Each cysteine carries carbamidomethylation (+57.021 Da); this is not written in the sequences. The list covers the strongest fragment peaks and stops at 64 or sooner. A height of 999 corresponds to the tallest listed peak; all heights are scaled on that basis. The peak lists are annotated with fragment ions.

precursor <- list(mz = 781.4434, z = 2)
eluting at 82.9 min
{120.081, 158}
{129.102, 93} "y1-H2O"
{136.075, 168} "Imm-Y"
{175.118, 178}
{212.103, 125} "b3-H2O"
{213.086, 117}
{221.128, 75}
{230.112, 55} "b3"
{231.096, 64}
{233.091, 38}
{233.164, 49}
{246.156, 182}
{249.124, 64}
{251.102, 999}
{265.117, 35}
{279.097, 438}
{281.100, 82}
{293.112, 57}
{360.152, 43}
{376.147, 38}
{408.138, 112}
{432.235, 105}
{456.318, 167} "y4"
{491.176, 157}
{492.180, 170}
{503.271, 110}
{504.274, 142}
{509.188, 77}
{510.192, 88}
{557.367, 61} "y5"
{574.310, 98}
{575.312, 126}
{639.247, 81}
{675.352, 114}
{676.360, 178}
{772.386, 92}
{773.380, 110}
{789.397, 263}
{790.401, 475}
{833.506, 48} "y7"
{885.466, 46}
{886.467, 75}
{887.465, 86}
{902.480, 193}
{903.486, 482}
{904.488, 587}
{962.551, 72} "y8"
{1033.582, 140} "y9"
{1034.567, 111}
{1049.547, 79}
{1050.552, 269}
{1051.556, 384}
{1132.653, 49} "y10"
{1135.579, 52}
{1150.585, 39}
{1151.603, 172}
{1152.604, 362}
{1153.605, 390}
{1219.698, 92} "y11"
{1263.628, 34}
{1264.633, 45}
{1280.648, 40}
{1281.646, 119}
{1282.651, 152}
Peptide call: GTALSVAEYLTPVLK (very likely, 90%)
Modified residues: none; Calculated mass: 1560.8763 Da; Mass error: -2.6 ppm; Share of listed intensity explained: 11%; Bond coverage: 8 of 14; Protein match: Ubiquitin-like-conjugating enzyme ATG3 (100117868, A0A7M7G2C7); Position in protein: 10-24; Taxon: Nasonia vitripennis

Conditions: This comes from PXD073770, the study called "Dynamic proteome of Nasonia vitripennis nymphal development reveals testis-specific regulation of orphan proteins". Source organism: Nasonia vitripennis. Protease: trypsin. Acquired on Q Exactive HF.